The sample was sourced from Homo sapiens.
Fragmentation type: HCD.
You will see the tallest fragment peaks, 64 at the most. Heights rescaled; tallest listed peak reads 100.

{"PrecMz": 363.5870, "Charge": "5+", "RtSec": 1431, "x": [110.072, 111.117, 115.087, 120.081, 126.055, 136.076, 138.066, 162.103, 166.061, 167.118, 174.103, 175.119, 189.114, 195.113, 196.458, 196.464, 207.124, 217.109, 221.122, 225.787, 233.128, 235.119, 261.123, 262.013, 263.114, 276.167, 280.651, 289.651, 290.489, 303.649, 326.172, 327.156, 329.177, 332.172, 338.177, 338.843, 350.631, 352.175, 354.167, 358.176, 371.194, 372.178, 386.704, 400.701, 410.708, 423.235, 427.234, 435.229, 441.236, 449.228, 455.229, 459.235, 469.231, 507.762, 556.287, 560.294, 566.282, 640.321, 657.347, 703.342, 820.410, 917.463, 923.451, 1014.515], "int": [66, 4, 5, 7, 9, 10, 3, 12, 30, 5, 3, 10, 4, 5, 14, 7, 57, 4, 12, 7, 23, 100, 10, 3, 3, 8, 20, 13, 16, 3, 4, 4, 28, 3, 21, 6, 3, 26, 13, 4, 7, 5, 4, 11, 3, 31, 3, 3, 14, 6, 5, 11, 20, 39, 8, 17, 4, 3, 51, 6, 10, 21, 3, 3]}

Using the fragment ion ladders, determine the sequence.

The uncharged mass of the precursor at m/z 363.5870 (5+) is 1812.899 Da.

Reading the y ions from the C-terminus, with water plus a proton (19.018) as the start:
y1 175.119: +156.101 = R
y2 276.167: +101.048 = T
y3 423.235: +147.068 = F
y4 560.294: +137.059 = H
y5 657.347: +97.053 = P
y6 820.410: +163.063 = Y
y7 917.463: +97.053 = P
y8 1014.515: +97.052 = P
From: last y ion; to: whole peptide (MH+); difference: 799.39 = residues not identified by this step

The b ions, taken from the N-terminus, build up from a proton (1.007):
b2 235.119: +234.112 = tentatively A + Y, or F + S, or H + P, order unknown
b3 332.172: +97.053 = P
b4 469.231: +137.059 = H
b5 566.282: +97.051 = P
b6 703.342: +137.060 = H

From b 703.342, y 1014.515 and the neutral mass: 97.06 = P

What the steps support is <gap 234.112>PHPHPPPYPHFTR; they leave the rest open.

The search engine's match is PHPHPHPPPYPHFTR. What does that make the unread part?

- PH: calculated 234.112, observed 234.112
Peptide mass: 1812.896 Da (calculated).

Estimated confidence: 0.99
Assignments:
110.07 → imm. H
120.08 → imm. F
136.08 → imm. Y
167.12 → int PP-CO
175.12 → y1
195.11 → int PP
207.12 → a2
217.11 → b2-H2O
233.13 → int PY-CO
235.12 → b2
261.12 → int PY
276.17 → y2
280.65 → y4++
329.18 → y5++
332.17 → b3
338.84 → y8+++
352.18 → b6++
358.18 → int PPY
371.19 → y9+++
372.18 → int HPH
400.70 → b7++
410.71 → y6++
423.24 → y3
441.24 → a4
449.23 → b8++
455.23 → int PPPY
459.24 → y7++
469.23 → b4
507.76 → y8++
556.29 → y9++
560.29 → y4
566.28 → b5
640.32 → y5-NH3
657.35 → y5
703.34 → b6
820.41 → y6
917.46 → y7
1014.52 → y8